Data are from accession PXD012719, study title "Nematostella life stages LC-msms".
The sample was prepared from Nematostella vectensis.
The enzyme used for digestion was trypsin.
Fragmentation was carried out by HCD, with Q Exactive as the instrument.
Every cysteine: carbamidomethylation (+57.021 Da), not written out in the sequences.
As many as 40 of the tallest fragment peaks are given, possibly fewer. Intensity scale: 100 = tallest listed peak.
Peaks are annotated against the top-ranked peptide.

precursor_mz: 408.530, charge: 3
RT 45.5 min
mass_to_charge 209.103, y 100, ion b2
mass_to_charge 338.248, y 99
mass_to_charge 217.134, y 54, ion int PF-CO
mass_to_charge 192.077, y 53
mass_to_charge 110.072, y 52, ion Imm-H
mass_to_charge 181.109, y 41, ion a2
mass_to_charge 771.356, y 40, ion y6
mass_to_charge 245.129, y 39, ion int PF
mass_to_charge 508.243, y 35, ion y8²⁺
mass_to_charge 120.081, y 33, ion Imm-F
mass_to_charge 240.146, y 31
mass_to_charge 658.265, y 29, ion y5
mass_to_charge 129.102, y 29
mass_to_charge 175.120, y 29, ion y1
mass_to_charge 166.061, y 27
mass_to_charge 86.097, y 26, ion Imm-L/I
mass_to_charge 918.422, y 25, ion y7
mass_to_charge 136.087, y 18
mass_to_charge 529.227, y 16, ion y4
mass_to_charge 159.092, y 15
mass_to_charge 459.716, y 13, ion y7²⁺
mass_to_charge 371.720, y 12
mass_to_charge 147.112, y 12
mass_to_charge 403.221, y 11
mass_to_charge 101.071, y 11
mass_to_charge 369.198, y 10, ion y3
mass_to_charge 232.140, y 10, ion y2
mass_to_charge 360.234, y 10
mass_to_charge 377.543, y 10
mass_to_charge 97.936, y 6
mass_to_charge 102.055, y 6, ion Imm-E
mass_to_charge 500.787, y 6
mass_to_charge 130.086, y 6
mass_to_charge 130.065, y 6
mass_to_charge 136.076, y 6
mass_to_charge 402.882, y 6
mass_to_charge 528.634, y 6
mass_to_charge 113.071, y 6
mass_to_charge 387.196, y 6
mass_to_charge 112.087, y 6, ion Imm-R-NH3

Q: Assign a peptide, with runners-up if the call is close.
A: AHPFIECHGR
Chance of being right: 99%

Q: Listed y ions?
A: y1, y2, y3, y4, y5, y6, y7 and y8.

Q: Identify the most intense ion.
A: m/z 209.103: b2, the first 2 residues (AH), charge 1+.